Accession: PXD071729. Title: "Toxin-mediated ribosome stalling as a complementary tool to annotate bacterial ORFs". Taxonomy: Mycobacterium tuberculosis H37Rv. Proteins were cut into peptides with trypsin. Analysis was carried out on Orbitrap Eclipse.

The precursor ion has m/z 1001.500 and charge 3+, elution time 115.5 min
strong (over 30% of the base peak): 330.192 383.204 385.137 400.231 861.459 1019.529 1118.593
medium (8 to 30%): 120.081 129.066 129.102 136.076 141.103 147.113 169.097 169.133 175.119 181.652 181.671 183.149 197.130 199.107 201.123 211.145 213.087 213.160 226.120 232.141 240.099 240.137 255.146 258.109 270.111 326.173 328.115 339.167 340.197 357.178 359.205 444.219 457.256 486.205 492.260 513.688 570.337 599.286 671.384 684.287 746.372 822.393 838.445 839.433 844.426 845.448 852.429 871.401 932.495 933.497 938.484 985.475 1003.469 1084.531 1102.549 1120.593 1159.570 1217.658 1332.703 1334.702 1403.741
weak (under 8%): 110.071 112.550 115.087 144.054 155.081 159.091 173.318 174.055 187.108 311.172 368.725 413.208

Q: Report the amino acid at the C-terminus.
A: R = arginine.

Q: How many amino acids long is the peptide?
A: Number of residues: 28.

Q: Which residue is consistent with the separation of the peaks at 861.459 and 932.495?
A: The gap equals 71.036 and corresponds to alanine (A), which has a residue mass of 71.037.

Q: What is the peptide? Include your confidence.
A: EQVM(ox)LKEEVGPDDIADVVSAW(kyn)TGIPAGR
Confidence in the match: 90%

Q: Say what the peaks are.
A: 129.066 [int. AG], 141.103 [int. PA-CO], 155.081 [int. GP], 159.091 [immonium W], 169.097 [int. PA], 175.119 [y1], 183.149 [int. IP-CO], 187.108 [int. VS], 211.145 [int. IP], 213.087 [int. PD], 226.120 [int. PAG], 232.141 [y2], 240.099 [b2-H2O], 258.109 [b2], 270.111 [int. GPD], 328.115 [int. PDD], 339.167 [b3-H2O], 357.178 [b3], 383.204 [y4-NH3], 385.137 [int. GPDD], 400.231 [y4], 486.205 [b4-H2O], 570.337 [y6], 599.286 [b5-H2O], 671.384 [y7], 844.426 [y8-NH3], 861.459 [y8], 932.495 [y9], 933.497 [y9 13C], 985.475 [b8-H2O], 1003.469 [b8], 1019.529 [y10], 1084.531 [b9-H2O], 1102.549 [b9], 1118.593 [y11], 1159.570 [b10], 1217.658 [y12], 1332.703 [y13], 1403.741 [y14]